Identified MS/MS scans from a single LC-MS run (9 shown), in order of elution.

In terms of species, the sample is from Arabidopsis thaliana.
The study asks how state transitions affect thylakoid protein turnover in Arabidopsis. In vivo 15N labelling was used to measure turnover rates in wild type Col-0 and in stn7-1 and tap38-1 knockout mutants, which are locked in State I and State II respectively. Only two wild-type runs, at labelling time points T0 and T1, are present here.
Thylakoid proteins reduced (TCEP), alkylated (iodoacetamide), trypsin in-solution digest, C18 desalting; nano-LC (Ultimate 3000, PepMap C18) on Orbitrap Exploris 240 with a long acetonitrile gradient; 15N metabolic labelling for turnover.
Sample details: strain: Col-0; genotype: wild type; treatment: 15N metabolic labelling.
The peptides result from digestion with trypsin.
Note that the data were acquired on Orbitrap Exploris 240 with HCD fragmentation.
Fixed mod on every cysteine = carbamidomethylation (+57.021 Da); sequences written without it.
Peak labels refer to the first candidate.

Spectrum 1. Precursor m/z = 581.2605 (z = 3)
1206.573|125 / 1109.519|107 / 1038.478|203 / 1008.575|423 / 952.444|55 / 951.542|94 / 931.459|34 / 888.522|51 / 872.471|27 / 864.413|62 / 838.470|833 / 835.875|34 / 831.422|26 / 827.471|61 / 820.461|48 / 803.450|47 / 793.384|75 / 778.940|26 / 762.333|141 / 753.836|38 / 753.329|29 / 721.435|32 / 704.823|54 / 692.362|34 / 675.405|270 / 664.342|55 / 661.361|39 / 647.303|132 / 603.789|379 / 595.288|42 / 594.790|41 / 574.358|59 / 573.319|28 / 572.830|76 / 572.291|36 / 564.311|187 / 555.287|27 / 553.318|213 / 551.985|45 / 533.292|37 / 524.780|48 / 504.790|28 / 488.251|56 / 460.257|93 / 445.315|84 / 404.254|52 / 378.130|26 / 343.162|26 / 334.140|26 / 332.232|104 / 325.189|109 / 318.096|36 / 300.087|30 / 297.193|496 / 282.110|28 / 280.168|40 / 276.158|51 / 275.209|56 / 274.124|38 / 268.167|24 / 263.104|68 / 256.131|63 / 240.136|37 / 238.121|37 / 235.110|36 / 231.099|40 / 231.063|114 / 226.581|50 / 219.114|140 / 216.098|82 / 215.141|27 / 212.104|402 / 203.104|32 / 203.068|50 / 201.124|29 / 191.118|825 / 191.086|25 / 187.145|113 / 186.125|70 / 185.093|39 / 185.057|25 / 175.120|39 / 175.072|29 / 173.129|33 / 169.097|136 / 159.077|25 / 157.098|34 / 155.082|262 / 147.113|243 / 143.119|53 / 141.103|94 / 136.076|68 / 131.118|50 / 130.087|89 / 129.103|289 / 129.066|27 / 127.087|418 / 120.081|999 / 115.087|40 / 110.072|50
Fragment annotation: 120.08 is immonium F, 191.12 is a2, 603.79 is y11++, 129.10 is y1-H2O, 147.11 is y1, 1038.48 is y9, 762.33 is y14++, 219.11 is b2, 647.30 is y12++, 1206.57 is y11, 1109.52 is y10, 130.09 is y1-NH3, 793.38 is y6, 256.13 is internal-SPA, 864.41 is y7, 664.34 is y5, 704.82 is y13++, 404.25 is y3, 276.16 is y2, 595.29 is y11-H2O++ isotope, 594.79 is y11-H2O++, 753.84 is y14-H2O++ isotope, 533.29 is y4, 238.12 is internal-SPA-H2O, 318.10 is internal-DDS, 835.88 is y15++, 753.33 is y14-H2O++, 343.16 is internal-SPAS, 334.14 is b3, 378.13 is internal-FDD
Best candidate: AFDDSPASSAEMEKEK
Match confidence: secure, 99%
Elemental formula: C72H112N18O30S | Intensity explained: 40% | Measured neutral mass: 1740.760 Da | Stretches of unproven order: none

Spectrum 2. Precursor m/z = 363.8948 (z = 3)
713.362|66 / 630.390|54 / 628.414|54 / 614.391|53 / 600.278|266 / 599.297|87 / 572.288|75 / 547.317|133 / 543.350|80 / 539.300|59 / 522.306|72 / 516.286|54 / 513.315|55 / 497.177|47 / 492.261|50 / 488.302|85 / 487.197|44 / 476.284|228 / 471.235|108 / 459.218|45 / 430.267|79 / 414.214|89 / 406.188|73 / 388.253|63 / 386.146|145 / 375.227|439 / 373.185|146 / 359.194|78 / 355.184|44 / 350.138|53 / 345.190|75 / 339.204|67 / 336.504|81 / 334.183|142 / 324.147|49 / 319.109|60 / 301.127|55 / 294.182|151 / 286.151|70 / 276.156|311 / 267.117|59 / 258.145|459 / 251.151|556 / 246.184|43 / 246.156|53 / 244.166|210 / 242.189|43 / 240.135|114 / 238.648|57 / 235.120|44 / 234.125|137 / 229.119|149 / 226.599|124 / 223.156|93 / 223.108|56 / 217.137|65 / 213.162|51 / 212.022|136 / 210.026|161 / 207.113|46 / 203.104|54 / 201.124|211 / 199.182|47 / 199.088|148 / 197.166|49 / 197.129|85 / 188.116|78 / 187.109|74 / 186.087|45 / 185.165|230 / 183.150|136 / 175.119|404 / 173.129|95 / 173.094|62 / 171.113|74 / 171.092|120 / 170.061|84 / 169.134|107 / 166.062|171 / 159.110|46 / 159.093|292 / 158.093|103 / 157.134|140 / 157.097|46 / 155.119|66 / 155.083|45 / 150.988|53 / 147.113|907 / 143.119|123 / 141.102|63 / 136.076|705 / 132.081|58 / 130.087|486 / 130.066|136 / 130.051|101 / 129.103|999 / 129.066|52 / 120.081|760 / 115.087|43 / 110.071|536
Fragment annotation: 175.12 is y1, 476.28 is y4, 547.32 is y5, 158.09 is y1-NH3, 543.35 is b5, 430.27 is b4, 345.19 is y3-H2O, 238.65 is y4++, 614.39 is b6, 242.19 is b2
Best candidate: KITSIALSTR
Match confidence: probable, 90%
Elemental formula: C47H88N14O15 | Intensity explained: 9% | Measured neutral mass: 1088.663 Da | Stretches of unproven order: K1-I2, T3-S4, L7-T9

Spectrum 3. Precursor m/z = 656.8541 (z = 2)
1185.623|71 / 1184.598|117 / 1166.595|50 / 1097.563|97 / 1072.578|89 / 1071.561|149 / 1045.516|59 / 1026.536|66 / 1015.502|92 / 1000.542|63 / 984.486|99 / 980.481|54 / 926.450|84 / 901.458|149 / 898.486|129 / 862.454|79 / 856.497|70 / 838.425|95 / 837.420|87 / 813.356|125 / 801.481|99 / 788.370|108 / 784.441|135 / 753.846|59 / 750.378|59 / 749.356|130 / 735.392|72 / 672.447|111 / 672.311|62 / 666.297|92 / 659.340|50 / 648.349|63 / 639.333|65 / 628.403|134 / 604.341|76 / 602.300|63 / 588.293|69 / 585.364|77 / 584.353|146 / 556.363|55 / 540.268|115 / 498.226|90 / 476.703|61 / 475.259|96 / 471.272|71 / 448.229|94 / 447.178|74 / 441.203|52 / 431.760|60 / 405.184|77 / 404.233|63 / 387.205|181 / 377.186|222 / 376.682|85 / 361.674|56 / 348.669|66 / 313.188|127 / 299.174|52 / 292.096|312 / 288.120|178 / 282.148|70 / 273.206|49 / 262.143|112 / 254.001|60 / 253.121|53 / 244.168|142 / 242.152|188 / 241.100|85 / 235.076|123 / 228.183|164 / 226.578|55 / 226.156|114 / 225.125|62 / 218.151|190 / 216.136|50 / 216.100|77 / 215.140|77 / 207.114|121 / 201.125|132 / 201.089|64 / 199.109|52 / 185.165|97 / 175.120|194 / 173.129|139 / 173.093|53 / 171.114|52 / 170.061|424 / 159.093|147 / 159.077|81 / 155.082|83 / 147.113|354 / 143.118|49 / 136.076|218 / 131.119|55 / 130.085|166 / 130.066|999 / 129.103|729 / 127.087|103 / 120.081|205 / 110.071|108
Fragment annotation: 129.10 is y1-H2O, 147.11 is y1, 120.08 is immonium F, 130.09 is y1-NH3, 1184.60 is y10, 262.14 is y2, 984.49 is y8, 1097.56 is y9, 475.26 is y4, 837.42 is y7, 648.35 is precursor-NH3++, 750.38 is y6, 199.11 is b2-NH3, 1166.60 is b10, 216.14 is b2
Best candidate: KSLFSQFNVDK
Match confidence: probable, 90%
Elemental formula: C60H93N15O18 | Intensity explained: 20% | Measured neutral mass: 1311.694 Da | Stretches of unproven order: Q6-F7, N8-V9

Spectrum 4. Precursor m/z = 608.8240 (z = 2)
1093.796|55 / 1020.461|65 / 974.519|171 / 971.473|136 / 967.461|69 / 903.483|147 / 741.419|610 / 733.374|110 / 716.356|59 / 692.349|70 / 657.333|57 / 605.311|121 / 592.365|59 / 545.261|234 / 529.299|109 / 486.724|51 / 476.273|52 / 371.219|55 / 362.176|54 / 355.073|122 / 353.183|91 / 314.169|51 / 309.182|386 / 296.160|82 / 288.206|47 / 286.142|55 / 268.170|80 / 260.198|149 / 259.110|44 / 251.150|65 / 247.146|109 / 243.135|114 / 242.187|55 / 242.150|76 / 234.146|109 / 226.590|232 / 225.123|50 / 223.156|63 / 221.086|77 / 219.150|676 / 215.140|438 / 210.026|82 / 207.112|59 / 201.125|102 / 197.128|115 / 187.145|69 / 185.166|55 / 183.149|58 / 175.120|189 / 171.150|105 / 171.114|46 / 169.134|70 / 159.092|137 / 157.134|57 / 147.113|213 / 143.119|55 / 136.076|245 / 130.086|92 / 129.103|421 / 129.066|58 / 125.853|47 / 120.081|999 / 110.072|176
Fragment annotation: 215.14 is a2, 129.10 is y1-H2O, 147.11 is y1, 974.52 is y9, 903.48 is y8, 605.31 is y5, 243.14 is b2, 733.37 is y6, 234.15 is y2, 130.09 is y1-NH3, 353.18 is b4-H2O, 296.16 is b3-H2O, 242.15 is internal-LAG, 476.27 is y4, 314.17 is b3, 225.12 is b2-H2O
Best candidate: ELAGLQEELSK
Match confidence: secure, 99%
Elemental formula: C52H89N13O20 | Intensity explained: 26% | Measured neutral mass: 1215.633 Da | Stretches of unproven order: E1-L2, G4-L5, E8-L9

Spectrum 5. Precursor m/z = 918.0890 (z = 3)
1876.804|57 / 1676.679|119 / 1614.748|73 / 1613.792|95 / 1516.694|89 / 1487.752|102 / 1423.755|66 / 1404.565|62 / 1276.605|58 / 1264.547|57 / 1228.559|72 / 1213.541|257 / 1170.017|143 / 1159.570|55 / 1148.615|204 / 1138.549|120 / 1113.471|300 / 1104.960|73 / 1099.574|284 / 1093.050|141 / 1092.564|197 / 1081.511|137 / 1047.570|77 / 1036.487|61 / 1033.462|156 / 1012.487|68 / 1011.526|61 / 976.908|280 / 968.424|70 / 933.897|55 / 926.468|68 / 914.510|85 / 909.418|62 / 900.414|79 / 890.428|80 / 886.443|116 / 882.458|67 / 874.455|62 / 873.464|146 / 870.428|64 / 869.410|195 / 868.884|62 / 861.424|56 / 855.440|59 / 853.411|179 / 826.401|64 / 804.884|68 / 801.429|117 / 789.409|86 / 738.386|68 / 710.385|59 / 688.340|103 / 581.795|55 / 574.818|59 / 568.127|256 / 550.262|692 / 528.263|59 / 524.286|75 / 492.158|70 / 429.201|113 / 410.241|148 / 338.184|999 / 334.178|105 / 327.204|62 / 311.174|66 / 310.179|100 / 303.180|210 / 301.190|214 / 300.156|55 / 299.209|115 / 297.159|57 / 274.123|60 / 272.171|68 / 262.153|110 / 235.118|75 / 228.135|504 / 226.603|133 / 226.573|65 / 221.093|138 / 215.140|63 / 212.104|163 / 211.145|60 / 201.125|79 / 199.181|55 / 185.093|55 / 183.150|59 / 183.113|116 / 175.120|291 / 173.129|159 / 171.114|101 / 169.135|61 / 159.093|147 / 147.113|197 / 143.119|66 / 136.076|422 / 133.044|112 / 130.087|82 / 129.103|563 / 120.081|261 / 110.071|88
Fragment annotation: 338.18 is y2, 550.26 is y4, 228.14 is b3, 136.08 is immonium Y, 1113.47 is y18++, 175.12 is y1, 976.91 is y16++, 1213.54 is y20++, 1033.46 is y17++, 1170.02 is y19++, 299.21 is a4, 133.04 is immonium C(cam), 1047.57 is y8, 524.29 is y8++, 1104.96 is y18-NH3++, 1228.56 is b12-NH3, 868.88 is y14++, 327.20 is b4, 581.80 is y9++
Best candidate: AGVVSLCLSENDDDDDIRLDPDYR
Match confidence: secure, 99%
Elemental formula: C113H178N32O46S | Intensity explained: 35% | Measured neutral mass: 2751.245 Da | Stretches of unproven order: A1-V3, S9-E10, N11-D15, I17-D20, P21-D22

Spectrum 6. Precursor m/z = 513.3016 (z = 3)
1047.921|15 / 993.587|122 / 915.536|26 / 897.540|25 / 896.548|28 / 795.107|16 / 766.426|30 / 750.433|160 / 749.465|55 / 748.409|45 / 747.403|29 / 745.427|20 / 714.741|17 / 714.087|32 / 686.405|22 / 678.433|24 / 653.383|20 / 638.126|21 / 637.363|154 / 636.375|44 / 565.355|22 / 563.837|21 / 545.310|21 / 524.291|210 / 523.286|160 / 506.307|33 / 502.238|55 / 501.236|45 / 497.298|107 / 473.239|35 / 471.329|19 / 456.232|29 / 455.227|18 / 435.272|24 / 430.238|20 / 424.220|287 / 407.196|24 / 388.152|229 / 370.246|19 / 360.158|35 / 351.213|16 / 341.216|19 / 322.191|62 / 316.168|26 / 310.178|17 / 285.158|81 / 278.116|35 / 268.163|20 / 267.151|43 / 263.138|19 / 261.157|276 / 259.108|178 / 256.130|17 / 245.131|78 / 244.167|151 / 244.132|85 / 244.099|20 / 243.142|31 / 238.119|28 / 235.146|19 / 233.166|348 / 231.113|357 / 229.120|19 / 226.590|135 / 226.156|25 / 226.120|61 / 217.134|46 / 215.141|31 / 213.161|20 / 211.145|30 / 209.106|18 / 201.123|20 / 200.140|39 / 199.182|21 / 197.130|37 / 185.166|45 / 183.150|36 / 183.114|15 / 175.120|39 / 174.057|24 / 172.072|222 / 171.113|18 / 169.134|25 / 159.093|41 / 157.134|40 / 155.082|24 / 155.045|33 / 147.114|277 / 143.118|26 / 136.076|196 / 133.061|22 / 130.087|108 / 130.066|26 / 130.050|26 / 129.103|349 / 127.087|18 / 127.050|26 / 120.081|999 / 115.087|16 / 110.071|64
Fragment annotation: 120.08 is immonium F, 129.10 is y1-H2O, 233.17 is a2, 147.11 is y1, 261.16 is b2, 244.17 is y2, 993.59 is y9, 130.09 is y1-NH3, 497.30 is y9++, 285.16 is internal-IGN, 110.07 is immonium H, 322.19 is internal-IAH, 749.47 is y7, 896.55 is y8, 316.17 is internal-PFA, 226.16 is y2-H2O, 678.43 is y6, 435.27 is internal-IAHI, 565.36 is y5, 545.31 is b5
Best candidate: FIGNIPFAIAHIPK
Match confidence: secure, 99%
Elemental formula: C76H116N18O16 | Intensity explained: 42% | Measured neutral mass: 1536.883 Da | Stretches of unproven order: F1-I2, G3-I5, A10-I12

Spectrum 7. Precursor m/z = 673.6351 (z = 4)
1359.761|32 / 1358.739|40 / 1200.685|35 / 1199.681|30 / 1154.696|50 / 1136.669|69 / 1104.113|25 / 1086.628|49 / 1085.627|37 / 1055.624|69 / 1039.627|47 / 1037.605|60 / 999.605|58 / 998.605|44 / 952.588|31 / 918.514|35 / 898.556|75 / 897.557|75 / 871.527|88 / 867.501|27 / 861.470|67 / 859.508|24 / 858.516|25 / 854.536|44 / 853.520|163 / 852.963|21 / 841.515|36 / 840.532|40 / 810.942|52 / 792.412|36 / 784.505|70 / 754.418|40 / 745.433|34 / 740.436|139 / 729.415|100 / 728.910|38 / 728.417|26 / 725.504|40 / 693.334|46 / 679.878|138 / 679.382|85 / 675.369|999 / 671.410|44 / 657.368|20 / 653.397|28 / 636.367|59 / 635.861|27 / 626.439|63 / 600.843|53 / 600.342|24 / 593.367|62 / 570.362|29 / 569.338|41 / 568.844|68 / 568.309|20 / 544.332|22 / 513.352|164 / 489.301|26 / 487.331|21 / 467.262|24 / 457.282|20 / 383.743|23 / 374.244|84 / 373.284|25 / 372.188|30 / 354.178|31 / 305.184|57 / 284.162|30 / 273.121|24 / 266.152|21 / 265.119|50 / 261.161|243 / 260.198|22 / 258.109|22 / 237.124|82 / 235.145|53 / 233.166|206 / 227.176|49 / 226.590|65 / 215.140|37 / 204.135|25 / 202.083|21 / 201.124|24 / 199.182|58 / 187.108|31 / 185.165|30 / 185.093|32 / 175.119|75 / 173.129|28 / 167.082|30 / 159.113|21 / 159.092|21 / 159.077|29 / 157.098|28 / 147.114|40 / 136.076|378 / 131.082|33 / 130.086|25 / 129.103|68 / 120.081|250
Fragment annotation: 136.08 is immonium Y, 120.08 is immonium F, 261.16 is b2, 233.17 is a2, 513.35 is y4, 679.88 is y13++ isotope, 679.38 is y13++, 374.24 is b3, 175.12 is y1, 898.56 is y8 isotope, 897.56 is y8, 626.44 is y5, 1086.63 is y10 isotope, 998.61 is y9, 840.53 is y7, 725.50 is y6, 728.91 is y14++, 1085.63 is y10, 1200.69 is y11 isotope, 745.43 is b8, 372.19 is internal-VSAN, 1199.68 is y11, 635.86 is y12++, 858.52 is b9, 600.34 is y11++, 273.12 is internal-SAN, 487.33 is b4, 202.08 is internal-GGS
Best candidate: FLILGGGSLLTYVSANSTGDVLPIKR
Match confidence: secure, 99%
Elemental formula: C123H203N31O36 | Intensity explained: 36% | Measured neutral mass: 2690.511 Da | Stretches of unproven order: F1-L2, G5-S8, L10-Y12, P23-K25

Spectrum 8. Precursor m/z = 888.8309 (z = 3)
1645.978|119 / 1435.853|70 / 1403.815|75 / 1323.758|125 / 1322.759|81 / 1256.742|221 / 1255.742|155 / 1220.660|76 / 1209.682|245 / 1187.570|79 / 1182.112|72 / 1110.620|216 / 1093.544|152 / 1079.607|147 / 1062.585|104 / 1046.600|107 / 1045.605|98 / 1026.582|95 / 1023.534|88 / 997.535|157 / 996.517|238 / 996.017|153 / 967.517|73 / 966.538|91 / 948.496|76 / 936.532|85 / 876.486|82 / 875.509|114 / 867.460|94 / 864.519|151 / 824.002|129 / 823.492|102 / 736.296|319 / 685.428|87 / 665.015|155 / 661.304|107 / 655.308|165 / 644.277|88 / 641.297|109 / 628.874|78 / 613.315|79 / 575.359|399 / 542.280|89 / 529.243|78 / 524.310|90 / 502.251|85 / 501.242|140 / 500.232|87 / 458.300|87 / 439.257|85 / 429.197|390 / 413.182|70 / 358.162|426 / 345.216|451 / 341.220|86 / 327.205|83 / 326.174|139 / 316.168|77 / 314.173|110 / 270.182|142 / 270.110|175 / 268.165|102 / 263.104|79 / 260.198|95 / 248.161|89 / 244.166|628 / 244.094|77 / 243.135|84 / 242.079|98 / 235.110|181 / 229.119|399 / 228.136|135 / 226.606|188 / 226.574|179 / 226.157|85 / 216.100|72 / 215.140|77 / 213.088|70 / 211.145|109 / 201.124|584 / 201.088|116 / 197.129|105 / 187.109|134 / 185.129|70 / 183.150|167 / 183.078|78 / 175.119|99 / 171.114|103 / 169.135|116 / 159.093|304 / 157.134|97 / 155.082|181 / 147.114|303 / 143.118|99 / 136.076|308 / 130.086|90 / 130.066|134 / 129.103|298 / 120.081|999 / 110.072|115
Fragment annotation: 244.17 is y2, 201.12 is a2, 358.16 is b3, 229.12 is b2, 429.20 is b4, 136.08 is immonium Y, 147.11 is y1, 129.10 is y1-H2O, 1209.68 is y11, 1110.62 is y10, 1323.76 is y12 isotope, 1645.98 is y15, 110.07 is immonium H, 314.17 is internal-LEA, 823.49 is y15++, 1026.58 is y18++, 130.09 is y1-NH3, 542.28 is b5, 439.26 is internal-DPIL, 936.53 is y17-NH3++, 226.16 is y2-H2O, 1322.76 is y12, 613.32 is b6, 1435.85 is y13
Best candidate: DLEALAYQDPILLVSSVEHTLIPK
Match confidence: secure, 99%
Elemental formula: C122H198N28O38 | Intensity explained: 33% | Measured neutral mass: 2663.471 Da | Stretches of unproven order: D1-L2, Y7-D9, P10-I11, S15-I22

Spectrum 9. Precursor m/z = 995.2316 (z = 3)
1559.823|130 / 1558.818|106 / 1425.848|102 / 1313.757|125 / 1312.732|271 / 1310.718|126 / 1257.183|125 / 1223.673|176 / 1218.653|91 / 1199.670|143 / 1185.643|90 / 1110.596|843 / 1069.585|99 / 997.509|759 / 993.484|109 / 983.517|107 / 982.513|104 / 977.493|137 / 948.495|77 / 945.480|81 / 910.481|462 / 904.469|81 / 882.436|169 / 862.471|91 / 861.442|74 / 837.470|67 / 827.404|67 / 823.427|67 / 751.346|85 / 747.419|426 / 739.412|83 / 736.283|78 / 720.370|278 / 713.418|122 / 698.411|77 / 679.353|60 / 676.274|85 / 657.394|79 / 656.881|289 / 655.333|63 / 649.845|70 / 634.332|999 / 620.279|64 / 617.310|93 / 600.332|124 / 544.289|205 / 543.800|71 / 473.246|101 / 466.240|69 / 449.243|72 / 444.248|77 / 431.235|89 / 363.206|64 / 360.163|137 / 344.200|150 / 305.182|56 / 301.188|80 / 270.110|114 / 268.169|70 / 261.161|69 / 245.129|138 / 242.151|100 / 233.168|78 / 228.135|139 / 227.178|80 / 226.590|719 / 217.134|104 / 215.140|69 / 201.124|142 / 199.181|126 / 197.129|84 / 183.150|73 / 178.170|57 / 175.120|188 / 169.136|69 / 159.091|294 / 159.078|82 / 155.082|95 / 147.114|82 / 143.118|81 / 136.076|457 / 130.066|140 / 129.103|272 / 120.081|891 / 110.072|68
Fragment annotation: 634.33 is y6, 120.08 is immonium F, 1110.60 is y10, 997.51 is y9, 910.48 is y8, 136.08 is immonium Y, 747.42 is y7, 656.88 is b13++, 1312.73 is b13, 175.12 is y1, 1223.67 is y11, 1199.67 is b12, 201.12 is b2, 1559.82 is y14 isotope, 1310.72 is y12, 600.33 is b12++, 713.42 is b14++, 983.52 is b10-NH3 isotope, 1558.82 is y14, 982.51 is b10-NH3, 1425.85 is b14, 617.31 is y6-NH3, 159.08 is internal-GT, 233.17 is internal-IF-CO, 444.25 is internal-SDLK, 449.24 is internal-IFTS, 543.80 is b11++, 261.16 is internal-IF, 466.24 is y4, 837.47 is b16++
Best candidate: ISDLKLGNGTSLLIFTSIISYLPASFGR
Match confidence: secure, 99%
Elemental formula: C138H223N33O40 | Intensity explained: 55% | Measured neutral mass: 2982.673 Da | Stretches of unproven order: I1-S2, D3-S11, F15-T16, P23-A24, S25-G27